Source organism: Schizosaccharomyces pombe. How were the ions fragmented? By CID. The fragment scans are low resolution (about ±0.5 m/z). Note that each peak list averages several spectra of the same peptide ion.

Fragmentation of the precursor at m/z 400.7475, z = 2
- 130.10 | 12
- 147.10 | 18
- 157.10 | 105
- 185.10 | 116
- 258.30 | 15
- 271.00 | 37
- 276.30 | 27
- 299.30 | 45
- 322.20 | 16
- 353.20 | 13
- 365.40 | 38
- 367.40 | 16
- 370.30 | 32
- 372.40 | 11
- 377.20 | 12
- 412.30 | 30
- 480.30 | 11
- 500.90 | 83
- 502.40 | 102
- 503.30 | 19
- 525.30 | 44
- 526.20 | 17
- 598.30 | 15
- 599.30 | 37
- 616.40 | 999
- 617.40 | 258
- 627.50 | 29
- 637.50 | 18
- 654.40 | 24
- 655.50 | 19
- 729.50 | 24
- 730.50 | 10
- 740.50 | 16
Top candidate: ALNLLEK
How sure: 99%
Competing matches: n/a
Mods: none
Intensity explained: 84%
Cleavages seen: 6 of 6
Stretches of unproven order: none
Fragment assignments: y1 147.10, a2 157.10, b2 185.10, y2 276.30, b3 299.30, y6 2+ 365.40, b4 412.30, y4 502.40, y4 13C 503.30, b5 525.30, b5 13C 526.20, y5-NH3 599.30, y5 616.40, y5 13C 617.40, b6 654.40, y6 729.50, y6 13C 730.50